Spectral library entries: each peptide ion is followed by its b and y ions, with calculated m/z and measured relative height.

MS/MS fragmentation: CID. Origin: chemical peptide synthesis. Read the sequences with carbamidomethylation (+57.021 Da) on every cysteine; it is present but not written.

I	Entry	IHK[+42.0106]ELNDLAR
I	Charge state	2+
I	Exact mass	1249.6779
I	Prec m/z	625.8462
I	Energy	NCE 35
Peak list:
246.1561 = 30 "y2"
251.1503 = 310 "b2"
359.2401 = 110 "y3"
389.2163 = 10 "b6^2"
415.7220 = 30 "y7^2"
421.2558 = 240 "b3"
446.7298 = 20 "b7^2"
474.2671 = 60 "y4"
500.7747 = 70 "y8^2"
503.2718 = 30 "b8^2"
538.7904 = 20 "b9^2"
550.2984 = 100 "b4"
569.3042 = 789 "y9^2"
588.3100 = 130 "y5"
663.3824 = 80 "b5"
701.3940 = 150 "y6"
777.4254 = 50 "b6"
830.4366 = 410 "y7"
892.4523 = 110 "b7"
1000.5422 = 999 "y8"
1005.5364 = 40 "b8"
1076.5735 = 70 "b9"

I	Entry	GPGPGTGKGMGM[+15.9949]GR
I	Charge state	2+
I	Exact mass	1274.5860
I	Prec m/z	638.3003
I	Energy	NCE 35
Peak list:
232.1404 = 26 "y2"
366.1772 = 51 "b5"
405.1915 = 51 "y8^2"
436.1973 = 51 "y4"
449.2160 = 128 "b11^2"
455.7153 = 26 "y9^2"
467.2249 = 51 "b6"
524.2463 = 77 "b7"
532.7524 = 871 "y11^2"
561.2631 = 999 "y12^2"
567.2378 = 77 "y5"
609.7896 = 77 "y13^2"
624.2592 = 359 "y6"
652.3413 = 77 "b8"
752.3542 = 51 "y7"
809.3757 = 256 "y8"
840.4033 = 77 "b10"
910.4233 = 77 "y9"
967.4448 = 51 "y10"
1044.4601 = 26 "b12"
1064.4976 = 102 "y11"
1121.5190 = 102 "y12"

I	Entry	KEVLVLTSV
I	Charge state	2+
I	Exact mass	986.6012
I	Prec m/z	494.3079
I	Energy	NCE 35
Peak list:
205.1183 = 150 "y2"
306.1660 = 150 "y3"
357.2133 = 40 "b3"
392.2524 = 10 "b7^2"
419.2500 = 779 "y4"
435.7684 = 30 "b8^2"
470.2973 = 90 "b4"
518.3184 = 70 "y5"
569.3657 = 999 "b5"
631.4025 = 30 "y6"
682.4498 = 260 "b6"
783.4974 = 210 "b7"
870.5295 = 100 "b8"

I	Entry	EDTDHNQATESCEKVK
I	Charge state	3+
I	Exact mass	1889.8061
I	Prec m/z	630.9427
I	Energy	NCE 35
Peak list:
246.1812 = 111 "y2"
356.6303 = 56 "b6^2"
374.2762 = 222 "y3"
375.6944 = 500 "y6^2"
440.2157 = 111 "y7^2"
456.1781 = 56 "b8^2"
490.7395 = 278 "y8^2"
503.3188 = 166 "y4"
506.7020 = 56 "b9^2"
526.2581 = 166 "y9^2"
571.2233 = 56 "b10^2"
590.2874 = 56 "y10^2"
598.2103 = 56 "b5"
647.3088 = 388 "y11^2"
663.3494 = 333 "y5"
712.2533 = 56 "b6"
715.8383 = 722 "y12^2"
750.3815 = 999 "y6"
773.3517 = 278 "y13^2"
823.3234 = 222 "b14^2"
823.8755 = 833 "y14^2"
840.3118 = 56 "b7"
872.8576 = 611 "b15^2"
879.4241 = 611 "y7"
881.3890 = 222 "y15^2"
911.3489 = 111 "b8"
980.4717 = 555 "y8"
1051.5088 = 111 "y9"

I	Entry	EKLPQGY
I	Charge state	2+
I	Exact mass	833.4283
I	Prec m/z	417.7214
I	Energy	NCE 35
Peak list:
182.0812 = 545 "y1"
239.1026 = 908 "y2"
353.2001 = 908 "y6^2"
464.2140 = 999 "y4"
577.2980 = 454 "y5"
653.3617 = 182 "b6"

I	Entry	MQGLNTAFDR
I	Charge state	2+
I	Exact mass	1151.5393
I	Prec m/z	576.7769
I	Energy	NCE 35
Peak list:
175.1190 = 20 "y1"
260.1064 = 210 "b2"
290.1459 = 40 "y2"
317.1278 = 80 "b3"
430.2119 = 80 "b4"
437.2143 = 120 "y3"
508.2514 = 110 "y4"
511.2567 = 160 "y9^2"
544.2548 = 100 "b5"
609.2991 = 140 "y5"
645.3025 = 20 "b6"
716.3396 = 30 "b7"
723.3420 = 340 "y6"
836.4261 = 80 "y7"
893.4476 = 999 "y8"
978.4349 = 40 "b9"
1021.5061 = 50 "y9"

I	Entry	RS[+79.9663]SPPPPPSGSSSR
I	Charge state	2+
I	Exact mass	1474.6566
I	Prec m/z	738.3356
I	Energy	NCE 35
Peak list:
324.1068 = 160 "b2"
339.1643 = 20 "y7^2"
349.1830 = 40 "y3"
411.1388 = 70 "b3"
493.2365 = 60 "y5"
508.1915 = 70 "b4"
533.2698 = 20 "y11^2"
580.2686 = 10 "y6"
605.2443 = 20 "b5"
607.7637 = 20 "b12^2"
651.2797 = 20 "b13^2"
660.2850 = 30 "y13^2"
677.3213 = 50 "y7"
702.2971 = 40 "b6"
774.3741 = 100 "y8"
799.3499 = 20 "b7"
871.4268 = 80 "y9"
968.4796 = 140 "y10"
983.4346 = 20 "b9"
1040.4561 = 10 "b10"
1065.5323 = 999 "y11"
1152.5643 = 300 "y12"
1301.5521 = 40 "b13"